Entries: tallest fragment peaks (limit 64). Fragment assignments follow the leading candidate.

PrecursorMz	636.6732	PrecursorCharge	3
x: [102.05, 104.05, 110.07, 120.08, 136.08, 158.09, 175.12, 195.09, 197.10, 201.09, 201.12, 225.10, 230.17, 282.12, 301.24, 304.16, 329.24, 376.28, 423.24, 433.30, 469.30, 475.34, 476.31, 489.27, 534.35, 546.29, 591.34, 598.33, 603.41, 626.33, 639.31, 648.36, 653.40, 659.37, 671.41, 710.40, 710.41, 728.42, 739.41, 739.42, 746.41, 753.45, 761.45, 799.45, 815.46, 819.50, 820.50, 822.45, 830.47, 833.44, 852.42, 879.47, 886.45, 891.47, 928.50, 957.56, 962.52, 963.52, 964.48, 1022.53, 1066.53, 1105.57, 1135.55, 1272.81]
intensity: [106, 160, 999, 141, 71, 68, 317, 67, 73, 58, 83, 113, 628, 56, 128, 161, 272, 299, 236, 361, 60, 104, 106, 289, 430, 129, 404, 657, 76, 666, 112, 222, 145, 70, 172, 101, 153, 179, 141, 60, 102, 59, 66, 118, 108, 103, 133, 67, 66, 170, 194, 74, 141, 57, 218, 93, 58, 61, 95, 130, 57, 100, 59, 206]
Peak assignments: 376.28 = y1, 433.30 = y2, 534.35 = y3, 671.41 = y4, 815.46 = y6, 329.24 = b1, 476.31 = b2, 591.34 = b3, 648.36 = b4, 761.45 = b5, 962.52 = b7, 653.40 = y4-H2O, 928.50 = y7-H2O, 830.47 = b6-H2O, 301.24 = a1, 282.12 = internal GSH, 104.05 = Imm-M, 110.07 = Imm-H, 120.08 = Imm-F, 230.17 = cleaved tag, 963.52 = b7 13C
Peptide: (+229.16)-VFN(+0.98)GLSNMGSHTGK(+229.16)
Assignment confidence: 99%
Mods: a TMT 6/10/11-plex tag on the N-terminus, deamidation on N3 and a TMT 6/10/11-plex tag on K14
Formula: C77[13C]8H136N20[15N]2O25S
Monoisotopic mass: 1906.9977 Da
Mass error: +0.0 ppm
Bond coverage: 11 of 13
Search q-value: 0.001
From protein: Suprabasin (SBSN, Q6UWP8)
Location: 68-81
Neutral mass: 1906.998 Da
Stretches of unproven order: S6-N7, G9-S10

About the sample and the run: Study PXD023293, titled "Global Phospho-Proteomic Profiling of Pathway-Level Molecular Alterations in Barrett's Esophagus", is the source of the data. Derived from Homo sapiens. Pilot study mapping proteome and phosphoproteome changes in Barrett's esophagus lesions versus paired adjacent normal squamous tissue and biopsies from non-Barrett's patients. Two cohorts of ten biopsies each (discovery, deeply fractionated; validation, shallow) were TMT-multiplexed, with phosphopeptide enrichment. Sample details: material: esophageal biopsy; multiplexed: Barrett's esophagus, paired adjacent normal and non-Barrett's control biopsies. The protease used was trypsin. Acquisition was done on Q Exactive HF-X. Where isotope peaks gave a fragment's charge, it was converted to its singly charged m/z.